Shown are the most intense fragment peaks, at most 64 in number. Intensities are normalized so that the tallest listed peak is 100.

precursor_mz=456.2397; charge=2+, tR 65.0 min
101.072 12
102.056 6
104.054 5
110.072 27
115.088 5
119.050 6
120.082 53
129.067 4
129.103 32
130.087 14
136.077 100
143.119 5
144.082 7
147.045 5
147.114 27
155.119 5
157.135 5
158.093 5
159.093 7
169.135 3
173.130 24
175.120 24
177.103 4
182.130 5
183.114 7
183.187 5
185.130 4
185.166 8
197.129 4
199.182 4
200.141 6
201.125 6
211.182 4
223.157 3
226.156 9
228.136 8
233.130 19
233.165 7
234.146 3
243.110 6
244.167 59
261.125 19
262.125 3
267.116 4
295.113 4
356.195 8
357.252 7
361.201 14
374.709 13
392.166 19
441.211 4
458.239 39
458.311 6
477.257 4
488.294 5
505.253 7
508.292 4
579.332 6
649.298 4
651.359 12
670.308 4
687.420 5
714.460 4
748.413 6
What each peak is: 147.11 = y1 +K, 244.17 = y2 +P, 357.25 = y3 +L, 488.29 = y4 +M, 651.36 = y5 +Y, 748.41 = y6 +P, 374.71 = y6++, 261.13 = b2 +YP, 129.10 = y1-H2O, 130.09 = y1-NH3, 226.16 = y2-H2O, 233.13 = a2, 392.17 = internal PYM, 505.25 = internal PYML, 104.05 = imm(M), 136.08 = imm(Y)
Shortlist:
1. YPYMLPK (firm, 99%)
Modified residues: none
Formula: C45H66N8O10S
Calculated mass: 910.4623 Da
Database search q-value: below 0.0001
Order not fixed by the main ion series: none

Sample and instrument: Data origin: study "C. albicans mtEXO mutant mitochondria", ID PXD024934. Origin (species): Candida albicans. Sample details: material: isolated mitochondria; extract: FASP trypsin digest. Digestion: trypsin. MS instrument: LTQ Orbitrap Elite | fragmentation: HCD.